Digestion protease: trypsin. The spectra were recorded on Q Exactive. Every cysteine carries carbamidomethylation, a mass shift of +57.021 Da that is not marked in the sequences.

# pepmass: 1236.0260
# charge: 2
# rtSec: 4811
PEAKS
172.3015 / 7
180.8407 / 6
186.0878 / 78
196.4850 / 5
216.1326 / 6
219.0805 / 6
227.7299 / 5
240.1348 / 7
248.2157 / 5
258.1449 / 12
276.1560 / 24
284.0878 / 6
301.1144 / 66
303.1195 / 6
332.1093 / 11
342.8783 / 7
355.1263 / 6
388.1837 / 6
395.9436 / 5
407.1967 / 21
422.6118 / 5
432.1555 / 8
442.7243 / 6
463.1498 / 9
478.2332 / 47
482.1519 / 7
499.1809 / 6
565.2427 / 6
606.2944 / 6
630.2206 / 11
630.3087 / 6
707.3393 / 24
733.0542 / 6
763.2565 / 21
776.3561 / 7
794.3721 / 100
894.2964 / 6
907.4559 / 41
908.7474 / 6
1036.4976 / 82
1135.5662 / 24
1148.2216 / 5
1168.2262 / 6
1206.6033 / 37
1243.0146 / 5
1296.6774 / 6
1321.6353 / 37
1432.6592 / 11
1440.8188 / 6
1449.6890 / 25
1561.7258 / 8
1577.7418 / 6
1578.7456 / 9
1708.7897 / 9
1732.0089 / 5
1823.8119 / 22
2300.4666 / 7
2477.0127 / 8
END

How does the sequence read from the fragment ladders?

The 2+ precursor at m/z 1236.0260 corresponds to a neutral mass of 2470.037 Da.

Stepping through the y ions from the C-terminus, beginning from water plus a proton (19.018):
y2 276.1560: +257.1382 = a gap that could be E + K, or R + T
y3 407.1967: +131.0407 = M
y4 478.2332: +71.0365 = A
y5 606.2944: +128.0612 = Q
y6 707.3393: +101.0449 = T
y7 794.3721: +87.0328 = S
y8 907.4559: +113.0838 = L/I
y9 1036.4976: +129.0417 = E
y10 1135.5662: +99.0686 = V
y11 1206.6033: +71.0371 = A
y12 1321.6353: +115.0320 = D
y13 1449.6890: +128.0537 = Q
y14 1577.7418: +128.0528 = Q
y15 1708.7897: +131.0479 = M
y16 1823.8119: +115.0222 = D
From the final y ion to the full peptide (MH+): 647.23 = an unresolved gap

b fragments, read from the N-terminus, starting with one proton (1.007):
b2 186.0878: +185.0805 = a gap that could be A + N, or G + Q
b3 301.1144: +115.0266 = D
b4 432.1555: +131.0411 = M
b 763.2565: +331.1010 = an unresolved gap
b 894.2964: +131.0399 = M

Between the cleavages of b 432.1555 and y 1823.8119, by the precursor mass: 216.08 = a gap that could be D + T, or E + S

What the steps support is [185.0805]DM[216.08]DMQQDAVELSTQAM[257.1382]; they leave the rest open. I and L are not distinguished.

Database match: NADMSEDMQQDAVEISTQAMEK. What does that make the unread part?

NA accounts for the 185.0805 gap (calc. 185.080).
SE accounts for the 216.08 gap (calc. 216.075).
EK accounts for the 257.1382 gap (calc. 257.138).
The whole peptide comes to 2470.030 Da, against 2470.037 measured.

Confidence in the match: 99%
Annotated peaks:
276.1560: y2
407.1967: y3
478.2332: y4
606.2944: y5
707.3393: y6
794.3721: y7
907.4559: y8
1036.4976: y9
1135.5662: y10
1206.6033: y11
1321.6353: y12
1449.6890: y13
1577.7418: y14
1708.7897: y15
1823.8119: y16
186.0878: b2
301.1144: b3
432.1555: b4
763.2565: b7
894.2964: b8
258.1449: y2-H2O
776.3561: y7-H2O
1432.6592: y13-NH3
284.0878: b3-NH3
630.2206: b6-H2O
219.0805: internal-MS
332.1093: internal-SED
388.1837: internal-STQA
463.1498: internal-DMSE
1578.7456: y14 iso1